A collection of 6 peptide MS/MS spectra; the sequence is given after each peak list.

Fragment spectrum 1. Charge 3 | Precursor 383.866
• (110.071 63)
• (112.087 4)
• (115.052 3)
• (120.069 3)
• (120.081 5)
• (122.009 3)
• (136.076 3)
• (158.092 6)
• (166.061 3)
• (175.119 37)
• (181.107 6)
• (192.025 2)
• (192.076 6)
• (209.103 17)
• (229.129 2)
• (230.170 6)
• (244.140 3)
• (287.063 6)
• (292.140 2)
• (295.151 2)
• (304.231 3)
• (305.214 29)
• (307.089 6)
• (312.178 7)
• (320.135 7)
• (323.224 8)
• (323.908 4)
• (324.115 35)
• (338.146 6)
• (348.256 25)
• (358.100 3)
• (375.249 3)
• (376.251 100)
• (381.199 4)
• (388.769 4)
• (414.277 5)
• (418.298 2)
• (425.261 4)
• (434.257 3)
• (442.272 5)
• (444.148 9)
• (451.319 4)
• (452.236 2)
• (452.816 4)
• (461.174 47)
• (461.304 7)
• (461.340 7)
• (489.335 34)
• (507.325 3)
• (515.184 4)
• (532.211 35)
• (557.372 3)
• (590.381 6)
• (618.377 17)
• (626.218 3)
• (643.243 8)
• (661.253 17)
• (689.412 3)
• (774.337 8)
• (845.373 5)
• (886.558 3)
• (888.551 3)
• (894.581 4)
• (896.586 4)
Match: [+304.2071]-ALEAHC[+45.9877]R
Confidence: 90%
Observed mass: 1148.576 Da
Assignments:
  110.071 Imm-H
  112.087 Imm-R-NH3
  158.092 y(1)-NH3
  175.119 y(1)
  181.107 int AH-CO
  209.103 int AH
  287.063 int HC[+45.9877]
  305.214 cleaved tag
  307.089 y(2)-NH3
  320.135 int EAH-H2O
  324.115 y(2)
  338.146 int EAH
  348.256 a(1)
  358.100 int AHC[+45.9877]
  376.251 b(1)
  444.148 y(3)-NH3
  461.174 y(3)
  461.340 a(2)
  489.335 b(2)
  515.184 y(4)-NH3
  532.211 y(4)
  590.381 a(3)
  618.377 b(3)
  643.243 y(5)-H2O
  661.253 y(5)
  689.412 b(4)
  774.337 y(6)

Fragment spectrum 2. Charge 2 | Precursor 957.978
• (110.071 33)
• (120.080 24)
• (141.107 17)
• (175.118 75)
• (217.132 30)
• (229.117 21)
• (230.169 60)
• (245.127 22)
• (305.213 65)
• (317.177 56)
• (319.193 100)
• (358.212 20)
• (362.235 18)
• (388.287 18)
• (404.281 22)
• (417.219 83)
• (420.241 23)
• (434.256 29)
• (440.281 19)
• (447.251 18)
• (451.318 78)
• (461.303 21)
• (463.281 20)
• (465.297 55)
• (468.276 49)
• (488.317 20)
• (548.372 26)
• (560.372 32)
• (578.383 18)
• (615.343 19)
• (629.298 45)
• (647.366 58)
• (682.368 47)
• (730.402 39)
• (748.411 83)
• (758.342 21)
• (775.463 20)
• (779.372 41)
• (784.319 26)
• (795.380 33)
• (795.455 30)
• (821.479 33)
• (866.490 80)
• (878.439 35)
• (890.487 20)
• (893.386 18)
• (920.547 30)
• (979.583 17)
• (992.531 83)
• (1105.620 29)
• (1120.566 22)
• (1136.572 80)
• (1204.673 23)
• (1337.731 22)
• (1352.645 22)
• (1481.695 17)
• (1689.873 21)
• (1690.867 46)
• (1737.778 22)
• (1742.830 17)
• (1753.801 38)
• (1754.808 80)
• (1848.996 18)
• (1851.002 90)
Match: [+304.2071]-EETDVLEASLC[+45.9877]SLR
Confidence: 90%
Observed mass: 1913.941 Da
Assignments:
  175.118 y(1)
  305.213 cleaved tag
  434.256 b(1)
  779.372 b(4)
  795.380 y(7)
  878.439 b(5)
  1120.566 b(7)
  1136.572 y(10)
  1352.645 y(12)
  1481.695 y(13)

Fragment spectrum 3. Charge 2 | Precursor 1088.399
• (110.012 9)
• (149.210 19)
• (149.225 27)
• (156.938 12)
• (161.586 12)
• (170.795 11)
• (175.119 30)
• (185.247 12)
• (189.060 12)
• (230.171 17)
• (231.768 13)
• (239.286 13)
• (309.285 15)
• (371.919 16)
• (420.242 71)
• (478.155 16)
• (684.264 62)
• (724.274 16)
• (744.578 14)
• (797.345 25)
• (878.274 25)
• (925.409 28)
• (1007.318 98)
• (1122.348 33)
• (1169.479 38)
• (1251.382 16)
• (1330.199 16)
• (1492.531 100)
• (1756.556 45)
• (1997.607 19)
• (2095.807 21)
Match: [+304.2071]-DC[+45.9877]DLQEDEAC[+45.9877]YNC[+45.9877]GR
Confidence: 90%
Observed mass: 2174.783 Da
Assignments:
  175.119 y(1)
  420.242 b(1)
  478.155 y(4)-NH3
  684.264 b(3)
  797.345 b(4)
  878.274 y(7)
  925.409 b(5)
  1007.318 y(8)
  1122.348 y(9)
  1169.479 b(7)
  1251.382 y(10)
  1492.531 y(12)
  1756.556 y(14)

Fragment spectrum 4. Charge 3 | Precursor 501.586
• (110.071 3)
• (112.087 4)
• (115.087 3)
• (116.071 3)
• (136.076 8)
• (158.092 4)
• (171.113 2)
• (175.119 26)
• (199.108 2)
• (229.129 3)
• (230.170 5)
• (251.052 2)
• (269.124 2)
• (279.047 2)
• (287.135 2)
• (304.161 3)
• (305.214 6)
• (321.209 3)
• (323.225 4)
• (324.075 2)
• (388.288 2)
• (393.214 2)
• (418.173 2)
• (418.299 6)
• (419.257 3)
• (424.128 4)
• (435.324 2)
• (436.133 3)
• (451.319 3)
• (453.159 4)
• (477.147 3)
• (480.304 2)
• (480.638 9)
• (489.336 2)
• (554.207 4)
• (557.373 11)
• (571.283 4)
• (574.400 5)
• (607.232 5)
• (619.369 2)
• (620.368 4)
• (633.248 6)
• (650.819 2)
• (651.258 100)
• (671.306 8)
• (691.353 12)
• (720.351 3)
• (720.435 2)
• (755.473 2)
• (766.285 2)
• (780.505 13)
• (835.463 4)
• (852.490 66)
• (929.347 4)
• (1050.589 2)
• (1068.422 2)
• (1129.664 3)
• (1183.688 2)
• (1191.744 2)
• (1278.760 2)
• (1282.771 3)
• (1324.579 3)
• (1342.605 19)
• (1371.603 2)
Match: [+304.2071]-LRYDPTC[+45.9877]ER
Confidence: 90%
Observed mass: 1501.736 Da
Assignments:
  112.087 Imm-R-NH3
  136.076 Imm-Y
  158.092 y(1)-NH3
  171.113 int PT-CO
  175.119 y(1)
  199.108 int PT
  251.052 int TC[+45.9877]
  279.047 int C[+45.9877]E
  287.135 y(2)-NH3
  304.161 y(2)
  305.214 cleaved tag
  418.299 b(1)
  436.133 y(3)-NH3
  453.159 y(3)
  477.147 int PTC[+45.9877]E
  554.207 y(4)
  557.373 b(2)-NH3
  574.400 b(2)
  633.248 y(5)-H2O
  651.258 y(5)
  720.435 b(3)-NH3
  766.285 y(6)
  835.463 b(4)-NH3
  852.490 b(4)
  929.347 y(7)
  1050.589 b(6)
  1068.422 y(8)-NH3

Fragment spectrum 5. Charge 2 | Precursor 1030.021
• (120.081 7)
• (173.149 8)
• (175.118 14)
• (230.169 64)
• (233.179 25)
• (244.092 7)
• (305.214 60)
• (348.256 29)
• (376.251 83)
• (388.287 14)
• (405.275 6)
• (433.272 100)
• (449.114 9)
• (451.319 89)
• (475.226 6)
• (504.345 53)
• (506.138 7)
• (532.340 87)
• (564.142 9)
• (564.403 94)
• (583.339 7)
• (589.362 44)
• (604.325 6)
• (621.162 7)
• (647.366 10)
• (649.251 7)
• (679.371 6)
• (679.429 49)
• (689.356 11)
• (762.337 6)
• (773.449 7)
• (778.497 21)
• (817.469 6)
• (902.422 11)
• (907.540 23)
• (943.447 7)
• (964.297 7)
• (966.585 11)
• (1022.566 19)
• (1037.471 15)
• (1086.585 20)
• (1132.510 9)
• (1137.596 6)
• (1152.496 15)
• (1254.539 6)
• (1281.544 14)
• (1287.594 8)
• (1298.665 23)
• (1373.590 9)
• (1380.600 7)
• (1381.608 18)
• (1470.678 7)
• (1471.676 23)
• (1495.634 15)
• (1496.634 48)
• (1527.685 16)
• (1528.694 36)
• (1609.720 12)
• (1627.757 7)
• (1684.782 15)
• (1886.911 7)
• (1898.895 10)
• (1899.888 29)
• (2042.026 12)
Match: [+304.2071]-AGVGPSC[+45.9877]DDEVDLK[+304.2071]
Confidence: 90%
Observed mass: 2058.027 Da
Assignments:
  305.214 cleaved tag
  348.256 a(1)
  376.251 b(1)
  405.275 a(2)
  433.272 b(2)
  449.114 int PSC[+45.9877]D
  451.319 y(1)
  504.345 a(3)
  532.340 b(3)
  564.142 int PSC[+45.9877]DD
  564.403 y(2)
  589.362 b(4)
  679.429 y(3)
  773.449 b(6)
  778.497 y(4)
  907.540 y(5)
  1022.566 y(6)
  1037.471 b(8)
  1137.596 y(7)
  1152.496 b(9)
  1281.544 b(10)
  1380.600 b(11)
  1470.678 y(10)
  1495.634 b(12)
  1527.685 y(11)

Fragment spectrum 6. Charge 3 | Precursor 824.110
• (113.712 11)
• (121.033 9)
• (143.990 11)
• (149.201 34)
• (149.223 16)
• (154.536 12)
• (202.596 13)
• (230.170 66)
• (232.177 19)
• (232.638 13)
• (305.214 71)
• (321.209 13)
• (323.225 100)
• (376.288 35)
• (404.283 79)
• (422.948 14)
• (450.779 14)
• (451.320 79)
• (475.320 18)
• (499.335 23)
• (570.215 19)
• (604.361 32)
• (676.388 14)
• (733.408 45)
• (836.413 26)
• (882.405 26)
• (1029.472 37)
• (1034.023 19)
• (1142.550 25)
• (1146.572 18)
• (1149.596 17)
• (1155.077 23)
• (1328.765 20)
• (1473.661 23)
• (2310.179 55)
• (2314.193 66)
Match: [+304.2071]-VAEEC[+45.9877]FLSEDNK[+304.2071]K[+304.2071]
Confidence: 90%
Observed mass: 2469.308 Da
Assignments:
  305.214 cleaved tag
  376.288 a(1)
  404.283 b(1)
  451.320 y(1)
  475.320 b(2)
  499.335 y(3)^2
  604.361 b(3)
  733.408 b(4)
  882.405 b(5)
  1029.472 b(6)
  1034.023 y(12)^2
  1142.550 b(7)
  1328.765 y(6)
  1473.661 b(10)

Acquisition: Organism: Mus musculus. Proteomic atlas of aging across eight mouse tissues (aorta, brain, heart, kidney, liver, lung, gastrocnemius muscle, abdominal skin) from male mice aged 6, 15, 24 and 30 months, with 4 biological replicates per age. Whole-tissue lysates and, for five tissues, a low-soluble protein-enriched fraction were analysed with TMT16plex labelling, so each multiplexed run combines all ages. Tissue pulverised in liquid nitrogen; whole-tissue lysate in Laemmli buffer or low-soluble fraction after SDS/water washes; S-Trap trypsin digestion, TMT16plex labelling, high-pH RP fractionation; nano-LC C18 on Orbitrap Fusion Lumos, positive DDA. Digestion of the proteins employed trypsin. Analysis was carried out on Orbitrap Fusion Lumos.